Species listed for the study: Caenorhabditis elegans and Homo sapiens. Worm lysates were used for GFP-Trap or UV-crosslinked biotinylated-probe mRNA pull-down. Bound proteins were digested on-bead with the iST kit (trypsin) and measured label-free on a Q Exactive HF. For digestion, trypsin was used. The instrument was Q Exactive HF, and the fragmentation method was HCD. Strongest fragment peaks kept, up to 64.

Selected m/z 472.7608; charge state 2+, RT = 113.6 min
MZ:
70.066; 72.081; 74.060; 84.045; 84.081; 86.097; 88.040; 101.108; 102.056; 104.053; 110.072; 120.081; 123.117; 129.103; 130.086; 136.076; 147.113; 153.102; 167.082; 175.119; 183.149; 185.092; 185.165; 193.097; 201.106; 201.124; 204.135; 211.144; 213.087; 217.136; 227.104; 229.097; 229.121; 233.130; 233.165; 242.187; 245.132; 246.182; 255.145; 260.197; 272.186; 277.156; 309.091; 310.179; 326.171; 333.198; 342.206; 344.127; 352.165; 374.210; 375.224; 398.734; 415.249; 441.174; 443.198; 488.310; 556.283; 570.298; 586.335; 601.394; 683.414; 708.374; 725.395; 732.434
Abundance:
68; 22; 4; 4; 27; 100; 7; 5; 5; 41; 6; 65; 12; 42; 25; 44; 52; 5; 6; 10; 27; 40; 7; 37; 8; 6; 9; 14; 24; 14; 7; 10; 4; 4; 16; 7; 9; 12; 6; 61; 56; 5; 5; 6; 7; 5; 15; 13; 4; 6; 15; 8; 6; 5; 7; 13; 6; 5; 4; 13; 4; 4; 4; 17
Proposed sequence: DPMILDLK [confident]
Calculated mass: 943.5049 Da | Precursor mass error: +2.3 ppm | Explained intensity: 55% | Protein match: CUB_2 domain-containing protein (C34H4.2, O45143) | Protein positions: 20-27 | Taxon: Caenorhabditis elegans | Peptide ends: one end was not made by the enzyme
Matched peaks: 147.113: y1+, 260.197: y2+, 375.224: y3+, 488.310: y4+, 601.394: y5+, 732.434: y6+, 415.249: y7++, 213.087: b2+, 344.127: b3+, 570.298: b5+, 129.103: y1-H2O+, 130.086: y1-NH3+, 242.187: y2-H2O+, 88.040: a1+, 185.092: a2+, 217.136: MI-CO internal, 245.132: MI internal, 70.066: imm P, 84.081: imm K-NH3, 86.097: imm L/I, 101.108: imm K, 104.053: imm M